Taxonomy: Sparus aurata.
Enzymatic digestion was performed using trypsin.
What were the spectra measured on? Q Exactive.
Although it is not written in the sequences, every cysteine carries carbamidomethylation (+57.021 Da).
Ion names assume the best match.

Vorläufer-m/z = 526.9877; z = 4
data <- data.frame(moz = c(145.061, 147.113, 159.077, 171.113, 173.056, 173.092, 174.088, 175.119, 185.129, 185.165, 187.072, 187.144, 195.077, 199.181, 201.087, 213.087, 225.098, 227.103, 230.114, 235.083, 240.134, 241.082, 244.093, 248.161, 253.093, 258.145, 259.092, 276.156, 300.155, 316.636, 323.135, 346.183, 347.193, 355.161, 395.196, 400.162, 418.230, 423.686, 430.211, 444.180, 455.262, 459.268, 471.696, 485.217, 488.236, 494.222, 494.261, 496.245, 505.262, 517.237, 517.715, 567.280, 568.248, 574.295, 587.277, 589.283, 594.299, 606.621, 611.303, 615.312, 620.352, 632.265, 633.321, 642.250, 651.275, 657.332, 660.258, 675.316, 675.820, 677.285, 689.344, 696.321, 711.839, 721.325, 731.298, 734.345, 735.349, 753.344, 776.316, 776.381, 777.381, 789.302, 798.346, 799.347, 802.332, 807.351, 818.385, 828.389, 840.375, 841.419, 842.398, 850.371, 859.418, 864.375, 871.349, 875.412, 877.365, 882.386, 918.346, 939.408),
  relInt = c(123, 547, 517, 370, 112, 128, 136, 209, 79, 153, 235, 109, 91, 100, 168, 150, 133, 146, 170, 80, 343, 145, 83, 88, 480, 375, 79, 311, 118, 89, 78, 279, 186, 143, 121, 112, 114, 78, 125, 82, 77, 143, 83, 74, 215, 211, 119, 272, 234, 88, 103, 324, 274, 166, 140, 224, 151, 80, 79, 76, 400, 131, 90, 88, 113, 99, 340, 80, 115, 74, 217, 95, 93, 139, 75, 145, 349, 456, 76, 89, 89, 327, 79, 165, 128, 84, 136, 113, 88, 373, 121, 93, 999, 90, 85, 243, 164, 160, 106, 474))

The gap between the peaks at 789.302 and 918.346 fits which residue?
It works out to 129.044, which fits glutamate (E) (residue mass 129.043).

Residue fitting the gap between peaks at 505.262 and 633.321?
Taking the difference yields 128.059, in agreement with glutamine (Q), residue mass 128.059.

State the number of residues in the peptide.
19 amino acid residues.

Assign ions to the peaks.
y8 859.418; y1 147.113; y2-H2O 258.145; b6 660.258; b7 789.302; y2 276.156; y5 505.262; y5-NH3 488.236; y3 347.193; int SAA 230.114; y11(2+) 594.299; int PEQ 355.161; a6 632.265; y8(2+) 430.211; a2 145.061; y9(2+) 494.261; y4 418.230; b2 173.056; b8 918.346; y6 633.321; b6-H2O 642.250; b4 444.180; y16(3+) 606.621; y6-H2O 615.312

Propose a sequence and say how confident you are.
N[Deamidated]GDRSEEEAEKPEQSAAEK
ID confidence: 0.98

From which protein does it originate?
GrpE protein homolog (GRPEL1, A0A671XTE9), residues 37 to 55.

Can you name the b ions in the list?
b2, b4, b6, b7 and b8.